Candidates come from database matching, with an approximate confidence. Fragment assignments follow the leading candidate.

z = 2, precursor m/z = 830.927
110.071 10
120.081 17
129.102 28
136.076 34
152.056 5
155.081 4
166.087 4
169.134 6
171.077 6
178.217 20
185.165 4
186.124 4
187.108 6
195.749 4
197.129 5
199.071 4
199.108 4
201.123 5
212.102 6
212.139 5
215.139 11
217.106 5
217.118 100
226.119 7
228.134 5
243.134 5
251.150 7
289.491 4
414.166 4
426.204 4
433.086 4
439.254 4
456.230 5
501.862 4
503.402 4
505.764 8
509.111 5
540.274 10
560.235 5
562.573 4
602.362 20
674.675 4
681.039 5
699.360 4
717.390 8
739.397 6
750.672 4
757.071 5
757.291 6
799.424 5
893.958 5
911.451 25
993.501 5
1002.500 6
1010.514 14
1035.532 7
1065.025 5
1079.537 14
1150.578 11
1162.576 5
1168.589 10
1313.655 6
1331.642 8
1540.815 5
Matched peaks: 217.118 y2 +PT; 197.129 b2 +PV; 439.254 b4 +IE; 739.397 b7 +TQA; 911.451 b9 +GD; 1010.514 b10 +V; 1168.589 b12 +SA; 1331.642 b13 +Y; 199.108 y2-18; 1079.537 b11-18; 1150.578 b12-18; 169.134 a2; 187.108 int VS; 215.139 int IE-28; 243.134 int IE; 136.076 imm. Y
Match: PVIETQAGDVSAYIPT
Estimated confidence: 0.99
Mods: none
Calculated mass: 1659.8356 Da
Intensity explained: 45%
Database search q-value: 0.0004
From protein: ATP synthase F(1) complex subunit alpha, mitochondrial (ATP5F1A, P25705)
Location: 368-383
Organism: Homo sapiens

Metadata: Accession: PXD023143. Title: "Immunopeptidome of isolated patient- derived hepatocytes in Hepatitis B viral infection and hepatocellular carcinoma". The sample is from Homo sapiens. Recorded for this sample: extract: HLA-I bound peptides (immunoprecipitation). Digestion enzyme: none used. MS2 spectra: HCD, acquired on Orbitrap Fusion Lumos.